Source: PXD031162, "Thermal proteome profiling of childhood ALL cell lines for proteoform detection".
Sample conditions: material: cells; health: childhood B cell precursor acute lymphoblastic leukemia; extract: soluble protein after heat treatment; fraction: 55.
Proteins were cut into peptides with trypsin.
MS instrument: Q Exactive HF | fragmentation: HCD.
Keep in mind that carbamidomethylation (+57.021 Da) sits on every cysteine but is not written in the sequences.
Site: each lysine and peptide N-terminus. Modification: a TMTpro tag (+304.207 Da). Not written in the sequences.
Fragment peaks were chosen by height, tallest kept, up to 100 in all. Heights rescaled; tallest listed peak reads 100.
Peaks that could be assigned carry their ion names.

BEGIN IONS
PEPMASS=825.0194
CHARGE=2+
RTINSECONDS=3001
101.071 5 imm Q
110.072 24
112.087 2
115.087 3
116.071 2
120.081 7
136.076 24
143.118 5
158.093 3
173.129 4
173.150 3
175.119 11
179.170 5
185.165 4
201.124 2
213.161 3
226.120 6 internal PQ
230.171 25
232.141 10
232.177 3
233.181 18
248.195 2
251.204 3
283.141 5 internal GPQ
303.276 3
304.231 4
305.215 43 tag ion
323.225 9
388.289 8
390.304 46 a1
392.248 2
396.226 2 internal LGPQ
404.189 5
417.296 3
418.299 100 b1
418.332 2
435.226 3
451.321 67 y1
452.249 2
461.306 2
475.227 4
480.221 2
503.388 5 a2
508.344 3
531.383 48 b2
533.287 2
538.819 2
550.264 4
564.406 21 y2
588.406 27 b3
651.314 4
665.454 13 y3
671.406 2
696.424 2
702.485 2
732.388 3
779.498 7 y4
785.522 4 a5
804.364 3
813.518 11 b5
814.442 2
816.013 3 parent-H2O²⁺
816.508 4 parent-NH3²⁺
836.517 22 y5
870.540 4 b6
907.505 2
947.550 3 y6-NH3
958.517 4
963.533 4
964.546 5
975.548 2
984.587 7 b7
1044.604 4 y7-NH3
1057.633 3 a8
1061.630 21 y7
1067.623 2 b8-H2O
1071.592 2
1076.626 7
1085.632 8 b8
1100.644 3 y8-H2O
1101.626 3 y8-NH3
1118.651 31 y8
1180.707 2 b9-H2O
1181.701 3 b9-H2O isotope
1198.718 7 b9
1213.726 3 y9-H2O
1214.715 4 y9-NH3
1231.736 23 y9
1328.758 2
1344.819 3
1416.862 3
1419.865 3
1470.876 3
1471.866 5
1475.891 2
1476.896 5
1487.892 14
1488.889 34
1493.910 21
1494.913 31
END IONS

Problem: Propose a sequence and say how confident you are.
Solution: ILGPQGNTIK
How sure: confident

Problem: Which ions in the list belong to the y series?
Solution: y1, y2, y3, y4, y5, y7, y8 and y9.

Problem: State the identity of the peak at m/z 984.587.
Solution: The signal at m/z 984.587 is annotated b7: the first 7 residues (ILGPQGN), charge 1+.